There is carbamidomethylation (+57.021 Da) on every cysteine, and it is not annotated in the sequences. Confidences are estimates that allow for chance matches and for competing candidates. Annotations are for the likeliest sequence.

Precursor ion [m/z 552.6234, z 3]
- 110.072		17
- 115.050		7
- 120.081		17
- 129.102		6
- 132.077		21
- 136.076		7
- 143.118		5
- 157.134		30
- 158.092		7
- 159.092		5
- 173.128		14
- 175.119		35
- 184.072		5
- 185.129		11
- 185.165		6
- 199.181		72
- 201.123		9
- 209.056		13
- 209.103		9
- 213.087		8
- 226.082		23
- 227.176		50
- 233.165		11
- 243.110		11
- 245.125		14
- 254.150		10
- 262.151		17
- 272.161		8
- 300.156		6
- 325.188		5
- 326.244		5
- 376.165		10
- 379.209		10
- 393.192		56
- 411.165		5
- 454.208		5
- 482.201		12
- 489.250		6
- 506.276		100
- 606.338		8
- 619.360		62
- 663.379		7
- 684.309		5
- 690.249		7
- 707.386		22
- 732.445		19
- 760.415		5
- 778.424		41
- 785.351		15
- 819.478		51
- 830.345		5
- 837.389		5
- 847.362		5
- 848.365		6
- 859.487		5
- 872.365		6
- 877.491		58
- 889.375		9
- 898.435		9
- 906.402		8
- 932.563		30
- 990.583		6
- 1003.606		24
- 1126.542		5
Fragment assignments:
175.119 y1 +R
262.151 y2 +S
393.192 y3 +M
506.276 y4 +L
619.360 y5 +L
732.445 y6 +I
819.478 y7 +S
932.563 y8 +L
1003.606 y9 +A
707.386 y13^2+
243.110 b2 +NQ
837.389 b8
158.092 y1-NH3
245.125 y2-NH3
376.165 y3-NH3
489.250 y4-NH3
226.082 b2-NH3
906.402 b9-H2O
157.134 AL-CO internal
173.128 LS-CO internal
185.129 AL internal
199.181 IL-CO internal
201.123 LS internal
209.103 HA internal
227.176 IL internal
254.150 ALS-H2O internal
272.161 ALS internal
411.165 N(deam)GTH internal
110.072 H immonium
Candidates, best first:
1. NQN(deam)GTHALSILLMSR [99%]
Modified residues: deamidation on N3 | Chemical formula: C69H118N22O23S | Mass error: +1.4 ppm | Share of listed intensity explained: 67% | Source protein: SIGLEC family-like protein 1 (SIGLECL1, Q8N7X8) | Taxon: Homo sapiens

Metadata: The sample is from Homo sapiens. Proteolysis was carried out with trypsin. Precursor fragmentation: HCD.